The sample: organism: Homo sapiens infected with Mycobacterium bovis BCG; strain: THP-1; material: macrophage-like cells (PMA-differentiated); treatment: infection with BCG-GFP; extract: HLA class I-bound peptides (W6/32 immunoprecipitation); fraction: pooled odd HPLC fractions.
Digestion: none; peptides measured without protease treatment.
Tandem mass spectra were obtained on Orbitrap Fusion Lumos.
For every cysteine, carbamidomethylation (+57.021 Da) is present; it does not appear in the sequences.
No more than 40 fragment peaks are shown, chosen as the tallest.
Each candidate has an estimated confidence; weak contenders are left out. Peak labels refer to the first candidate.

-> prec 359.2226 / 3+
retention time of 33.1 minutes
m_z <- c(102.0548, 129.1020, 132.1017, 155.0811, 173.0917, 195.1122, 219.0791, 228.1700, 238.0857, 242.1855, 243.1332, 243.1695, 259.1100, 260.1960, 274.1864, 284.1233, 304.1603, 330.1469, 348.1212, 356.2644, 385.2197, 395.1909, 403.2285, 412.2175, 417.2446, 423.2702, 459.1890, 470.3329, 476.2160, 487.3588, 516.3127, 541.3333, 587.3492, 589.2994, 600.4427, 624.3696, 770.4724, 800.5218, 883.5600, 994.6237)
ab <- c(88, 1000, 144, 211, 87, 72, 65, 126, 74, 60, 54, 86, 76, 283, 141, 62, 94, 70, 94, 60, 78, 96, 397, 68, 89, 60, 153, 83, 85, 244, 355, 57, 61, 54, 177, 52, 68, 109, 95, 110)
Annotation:
- 102.0548: imm(E)
- 132.1017: y1
- 242.1855: y2-H2O
- 243.1695: y2-NH3
- 259.1100: b2-NH3
- 260.1960: y2
- 330.1469: b3-NH3
- 348.1212: int(M(ox)AE)
- 356.2644: int(KVK)
- 412.2175: b4-CH4SO
- 459.1890: b4-NH3
- 470.3329: y4-NH3
- 476.2160: b4
- 487.3588: y4
- 589.2994: b5
- 600.4427: y5
- 800.5218: y7
- 883.5600: y8-CH4SO
Likeliest peptide: KM(ox)AEIKVKL
Assignment confidence: 99%
Mods: oxidation on M2
Elemental formula: C48H90N12O13S
Monoisotopic mass: 1074.6471 Da
Precursor mass error: -1.1 ppm